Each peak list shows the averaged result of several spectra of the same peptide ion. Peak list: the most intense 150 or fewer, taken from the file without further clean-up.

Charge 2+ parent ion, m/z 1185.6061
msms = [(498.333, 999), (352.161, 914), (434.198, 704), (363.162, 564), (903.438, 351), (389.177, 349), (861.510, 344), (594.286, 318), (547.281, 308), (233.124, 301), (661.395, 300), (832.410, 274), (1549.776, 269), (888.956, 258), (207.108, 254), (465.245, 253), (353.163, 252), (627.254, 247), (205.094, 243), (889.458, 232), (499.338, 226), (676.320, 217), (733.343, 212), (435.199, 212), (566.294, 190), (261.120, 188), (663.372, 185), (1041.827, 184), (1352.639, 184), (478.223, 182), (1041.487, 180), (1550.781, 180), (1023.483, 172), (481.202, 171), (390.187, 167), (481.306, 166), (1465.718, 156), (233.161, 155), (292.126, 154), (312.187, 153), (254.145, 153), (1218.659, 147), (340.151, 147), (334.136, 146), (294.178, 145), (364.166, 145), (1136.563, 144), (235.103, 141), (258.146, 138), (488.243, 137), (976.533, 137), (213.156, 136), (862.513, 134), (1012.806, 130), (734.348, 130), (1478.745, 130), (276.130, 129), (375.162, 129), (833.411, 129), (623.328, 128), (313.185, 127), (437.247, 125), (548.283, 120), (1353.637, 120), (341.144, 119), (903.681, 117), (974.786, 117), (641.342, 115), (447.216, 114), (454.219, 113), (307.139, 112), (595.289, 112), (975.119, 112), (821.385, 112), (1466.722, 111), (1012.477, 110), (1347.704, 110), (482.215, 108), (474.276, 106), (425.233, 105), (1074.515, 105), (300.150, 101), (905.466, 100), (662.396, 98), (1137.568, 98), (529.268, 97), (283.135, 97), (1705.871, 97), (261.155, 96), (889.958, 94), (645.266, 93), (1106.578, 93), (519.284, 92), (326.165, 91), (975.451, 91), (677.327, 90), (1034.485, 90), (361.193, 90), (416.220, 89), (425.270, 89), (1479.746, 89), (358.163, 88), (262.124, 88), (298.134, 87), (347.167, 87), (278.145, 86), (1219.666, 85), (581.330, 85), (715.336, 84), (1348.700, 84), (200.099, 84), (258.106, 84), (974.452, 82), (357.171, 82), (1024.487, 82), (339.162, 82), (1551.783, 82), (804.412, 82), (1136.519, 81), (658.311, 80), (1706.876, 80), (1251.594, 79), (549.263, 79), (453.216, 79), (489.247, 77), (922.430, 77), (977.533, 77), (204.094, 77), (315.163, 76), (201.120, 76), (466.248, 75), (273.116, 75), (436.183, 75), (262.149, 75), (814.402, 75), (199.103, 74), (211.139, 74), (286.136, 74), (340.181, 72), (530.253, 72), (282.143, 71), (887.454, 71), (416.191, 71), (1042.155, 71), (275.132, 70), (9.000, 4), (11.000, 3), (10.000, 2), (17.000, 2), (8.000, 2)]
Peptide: GFFIEPTIITDITTSMEIWR
Estimated probability: 99%
Modifications: none
Formula: C110H168N24O32S
Monoisotopic mass: 2369.1977 Da
Matched intensity: 25%
Cleavages seen: 13 of 19
Stretches of unproven order: G1-F2, P6-I8, S15-E17, W19-R20
Peak annotations:
m/z 361.193: y2
m/z 474.276: y3
m/z 821.385: y6
m/z 922.430: y7
m/z 1023.483: y8
m/z 1136.563: y9
m/z 1251.594: y10
m/z 1352.639: y11
m/z 1465.718: y12
m/z 888.956: y15²⁺
m/z 205.094: b2
m/z 352.161: b3
m/z 465.245: b4
m/z 594.286: b5
m/z 905.466: b8
m/z 1347.704: b12
m/z 887.454: b8-H2O
m/z 437.247: a4
m/z 566.294: a5
m/z 294.178: internal PTI-H2O
m/z 312.187: internal PTI
m/z 340.181: internal IEP
m/z 425.270: internal PTII
m/z 641.342: internal PTIITD
m/z 353.163: b3 M+1
m/z 466.248: b4 M+1
m/z 595.289: b5 M+1
m/z 889.458: y15²⁺ M+1
m/z 889.958: y15²⁺ M+2
m/z 1024.487: y8 M+1
m/z 1137.568: y9 M+1
m/z 1348.700: b12 M+1
m/z 1353.637: y11 M+1
m/z 1466.722: y12 M+1

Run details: The specimen is from Zea mays. How were the ions fragmented? By CID.